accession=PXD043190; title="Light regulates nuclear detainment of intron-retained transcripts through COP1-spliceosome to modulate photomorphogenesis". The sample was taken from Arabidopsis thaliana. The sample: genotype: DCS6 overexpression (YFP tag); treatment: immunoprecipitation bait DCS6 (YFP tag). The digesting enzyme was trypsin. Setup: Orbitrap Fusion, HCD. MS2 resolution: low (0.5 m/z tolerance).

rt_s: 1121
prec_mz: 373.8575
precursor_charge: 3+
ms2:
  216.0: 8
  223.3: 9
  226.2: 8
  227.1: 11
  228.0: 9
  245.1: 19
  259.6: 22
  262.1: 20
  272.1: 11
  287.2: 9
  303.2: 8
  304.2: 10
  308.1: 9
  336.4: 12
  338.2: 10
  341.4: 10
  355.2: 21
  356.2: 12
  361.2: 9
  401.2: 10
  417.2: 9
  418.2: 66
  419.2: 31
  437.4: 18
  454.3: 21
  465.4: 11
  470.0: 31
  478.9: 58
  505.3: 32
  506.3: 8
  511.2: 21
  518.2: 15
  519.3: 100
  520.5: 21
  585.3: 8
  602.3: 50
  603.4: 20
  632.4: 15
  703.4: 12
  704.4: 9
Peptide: VM[+15.9949]RDPSGVSR
Match confidence: near certain
Next best: none
Mods: oxidation on M2; Monoisotopic mass: 1118.5502 Da; Intensity explained: 36%; Precursor neutral mass: 1118.551 Da
Peak assignments:
m/z 262.1: y_2
m/z 361.2: y_3
m/z 418.2: y_4
m/z 505.3: y_5
m/z 602.3: y_6
m/z 437.4: y_8^2
m/z 518.2: b_4
m/z 259.6: b_4^2
m/z 308.1: b_5^2
m/z 401.2: y_4-NH3
m/z 585.3: y_6-NH3
m/z 506.3: y_5 13C
m/z 603.4: y_6 13C